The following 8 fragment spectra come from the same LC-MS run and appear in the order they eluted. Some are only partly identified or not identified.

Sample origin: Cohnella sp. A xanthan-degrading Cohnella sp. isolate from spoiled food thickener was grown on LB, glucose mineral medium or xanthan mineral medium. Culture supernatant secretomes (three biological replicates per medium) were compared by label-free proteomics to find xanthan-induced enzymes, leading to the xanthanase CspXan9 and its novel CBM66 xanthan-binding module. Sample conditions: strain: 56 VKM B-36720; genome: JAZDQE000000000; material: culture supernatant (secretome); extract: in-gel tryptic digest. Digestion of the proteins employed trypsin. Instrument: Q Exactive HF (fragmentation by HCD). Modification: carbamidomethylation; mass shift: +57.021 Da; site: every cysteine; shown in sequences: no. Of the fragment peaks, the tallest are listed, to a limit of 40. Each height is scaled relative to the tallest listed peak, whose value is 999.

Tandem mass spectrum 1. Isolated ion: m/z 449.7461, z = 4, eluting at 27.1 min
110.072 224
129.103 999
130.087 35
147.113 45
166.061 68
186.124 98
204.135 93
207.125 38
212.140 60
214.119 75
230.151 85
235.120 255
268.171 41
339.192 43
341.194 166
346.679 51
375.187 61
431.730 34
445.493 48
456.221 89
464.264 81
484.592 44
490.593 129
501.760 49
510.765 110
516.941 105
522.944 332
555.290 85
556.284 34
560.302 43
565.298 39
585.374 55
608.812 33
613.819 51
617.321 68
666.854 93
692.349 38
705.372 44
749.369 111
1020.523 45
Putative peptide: KMM(ox)TALGLTGLSLMAGGK
Posterior probability: 55%
Other contenders: KM(ox)MTALGLTGLSLMAGGK (prob. 35%)
Measured neutral mass: 1794.955 Da
Annotated peaks (first sequence):
129.103	y1-H2O
749.369	b7
510.765	b10^2
186.124	y2-H2O
204.135	y2
375.187	b7^2
346.679	b6^2
501.760	b10-H2O^2
1020.523	b10
147.113	y1
692.349	b6
130.087	y1-NH3
431.730	b8^2

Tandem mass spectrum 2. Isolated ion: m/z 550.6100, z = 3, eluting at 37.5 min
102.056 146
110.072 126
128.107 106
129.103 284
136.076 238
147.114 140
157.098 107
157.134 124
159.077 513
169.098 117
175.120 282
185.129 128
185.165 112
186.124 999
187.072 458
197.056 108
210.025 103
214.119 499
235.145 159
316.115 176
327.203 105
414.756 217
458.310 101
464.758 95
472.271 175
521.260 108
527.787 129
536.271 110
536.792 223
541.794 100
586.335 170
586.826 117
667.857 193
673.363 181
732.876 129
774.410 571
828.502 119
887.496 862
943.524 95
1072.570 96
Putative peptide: DAEYVEDNKQGLIR
Posterior probability: 99%
Other contenders: none in contention
Precursor error: +1.5 ppm
Measured neutral mass: 1648.808 Da
Annotated peaks:
159.077	a2
187.072	b2
175.120	y1
136.076	imm(Y)
536.792	y9^2
414.756	y7^2
667.857	y11^2
316.115	b3
472.271	y8^2
102.056	imm(E)
527.787	y9-H2O^2
828.502	y7
458.310	y4
1072.570	y9

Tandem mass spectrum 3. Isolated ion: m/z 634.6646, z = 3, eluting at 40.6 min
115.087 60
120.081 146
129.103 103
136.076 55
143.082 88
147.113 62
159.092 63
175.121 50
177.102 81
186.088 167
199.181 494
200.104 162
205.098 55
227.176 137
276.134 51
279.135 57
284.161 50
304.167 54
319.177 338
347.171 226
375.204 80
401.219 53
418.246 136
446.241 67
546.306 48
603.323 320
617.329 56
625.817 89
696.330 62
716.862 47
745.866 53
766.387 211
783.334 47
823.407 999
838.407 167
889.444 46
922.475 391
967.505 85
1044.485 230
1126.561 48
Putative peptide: IIGQVTTNWDANEAKNK
Posterior probability: 90%
Other contenders: none in contention
Precursor error: +4.0 ppm
Measured neutral mass: 1900.972 Da
Annotated peaks:
199.181	a2
838.407	y15^2
227.176	b2
129.103	y1-H2O
159.092	imm(W)
696.330	y12^2
147.113	y1
745.866	y13^2
889.444	y8

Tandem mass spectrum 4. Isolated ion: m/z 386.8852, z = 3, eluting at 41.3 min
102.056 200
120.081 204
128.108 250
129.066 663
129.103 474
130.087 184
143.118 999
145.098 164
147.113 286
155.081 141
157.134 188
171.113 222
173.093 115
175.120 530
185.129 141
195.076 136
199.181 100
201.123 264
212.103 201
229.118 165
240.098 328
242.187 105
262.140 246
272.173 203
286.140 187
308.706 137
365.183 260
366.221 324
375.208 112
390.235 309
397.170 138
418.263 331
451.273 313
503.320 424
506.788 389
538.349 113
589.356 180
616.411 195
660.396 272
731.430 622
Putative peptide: EQGIDLLKDK
Posterior probability: 99%
Other contenders: none in contention
Precursor error: +3.9 ppm
Measured neutral mass: 1157.634 Da
Annotated peaks:
731.430	y6
129.103	y1-H2O
503.320	y4
506.788	y9-NH3^2
240.098	b2-H2O
366.221	y6^2
451.273	y8^2
390.235	y3
147.113	y1
262.140	y2
102.056	a1
286.140	int GID
130.087	y1-NH3
308.706	y5^2

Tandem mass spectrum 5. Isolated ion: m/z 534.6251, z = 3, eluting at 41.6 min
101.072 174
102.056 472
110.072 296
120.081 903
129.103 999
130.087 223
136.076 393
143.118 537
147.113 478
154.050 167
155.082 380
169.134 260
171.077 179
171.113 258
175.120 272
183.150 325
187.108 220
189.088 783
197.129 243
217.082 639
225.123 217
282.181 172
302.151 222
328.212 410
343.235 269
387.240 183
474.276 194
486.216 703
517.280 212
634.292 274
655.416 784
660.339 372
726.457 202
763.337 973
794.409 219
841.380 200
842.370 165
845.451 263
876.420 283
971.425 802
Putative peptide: ERYNAEIAPALVQK
Posterior probability: 90%
Other contenders: none in contention
Precursor error: -2.4 ppm
Measured neutral mass: 1600.853 Da
Annotated peaks:
129.103	y1-H2O
763.337	b6
655.416	y6
147.113	y1
102.056	a1
328.212	y6^2
136.076	imm(Y)
876.420	b7
634.292	b5
130.087	y1-NH3
726.457	y7
101.072	imm(Q)
282.181	int IAP

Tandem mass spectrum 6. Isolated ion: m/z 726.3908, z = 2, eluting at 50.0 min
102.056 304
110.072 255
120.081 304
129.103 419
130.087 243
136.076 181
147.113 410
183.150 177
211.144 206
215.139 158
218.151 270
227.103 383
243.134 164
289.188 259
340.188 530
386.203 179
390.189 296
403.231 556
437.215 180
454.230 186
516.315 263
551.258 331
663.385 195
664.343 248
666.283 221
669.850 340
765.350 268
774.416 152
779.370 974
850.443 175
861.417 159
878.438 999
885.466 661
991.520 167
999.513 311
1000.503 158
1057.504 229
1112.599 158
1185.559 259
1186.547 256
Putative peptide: LPEINPDLADQVK
Posterior probability: 99%
Other contenders: none in contention
Precursor error: +0.2 ppm
Measured neutral mass: 1450.767 Da
Annotated peaks:
885.466	y8
340.188	b3
129.103	y1-H2O
147.113	y1
669.850	y12^2
999.513	y9
102.056	imm(E)
130.087	y1-NH3
211.144	b2
454.230	int PEIN
386.203	y7-NH3^2
183.150	a2
1112.599	y10

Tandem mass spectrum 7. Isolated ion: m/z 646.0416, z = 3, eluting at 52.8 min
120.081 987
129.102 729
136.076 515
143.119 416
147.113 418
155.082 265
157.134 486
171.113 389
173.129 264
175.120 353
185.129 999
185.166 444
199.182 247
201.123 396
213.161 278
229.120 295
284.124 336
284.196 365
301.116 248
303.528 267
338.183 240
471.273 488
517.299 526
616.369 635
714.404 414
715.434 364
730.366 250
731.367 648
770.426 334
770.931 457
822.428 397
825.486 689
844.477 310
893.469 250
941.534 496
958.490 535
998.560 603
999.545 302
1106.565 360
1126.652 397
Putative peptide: KIAVIAGDGIGPEVVGEAIK
Posterior probability: 90%
Other contenders: none in contention
Precursor error: -0.6 ppm
Measured neutral mass: 1935.103 Da
Annotated peaks:
129.102	y1-H2O
825.486	b9
616.369	y6
998.560	y10
517.299	y5
941.534	y9
471.273	y9^2
147.113	y1
284.196	int IAV
715.434	y7
284.124	int GPE
844.477	y8
301.116	int AGDG

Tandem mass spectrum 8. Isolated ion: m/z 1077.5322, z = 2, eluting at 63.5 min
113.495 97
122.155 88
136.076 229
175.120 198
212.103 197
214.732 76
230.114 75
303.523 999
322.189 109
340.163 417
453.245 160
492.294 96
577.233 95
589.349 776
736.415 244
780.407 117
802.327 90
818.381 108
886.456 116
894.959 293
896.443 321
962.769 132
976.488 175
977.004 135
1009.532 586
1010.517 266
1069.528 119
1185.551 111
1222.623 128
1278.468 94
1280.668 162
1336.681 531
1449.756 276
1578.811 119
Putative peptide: SDYPNQINNVLCFPGIFR
Posterior probability: 99%
Other contenders: none in contention
Precursor error: +6.2 ppm
Measured neutral mass: 2153.050 Da
Annotated peaks:
589.349	y5
1009.532	y8
1336.681	y11
340.163	int PNQ
896.443	y7
894.959	y15^2
1449.756	y12
736.415	y6
136.076	imm(Y)
175.120	y1
212.103	int PN
976.488	y16^2
453.245	int PNQI
1222.623	y10
886.456	y15-NH3^2
322.189	y2
818.381	b7
492.294	y4
577.233	b5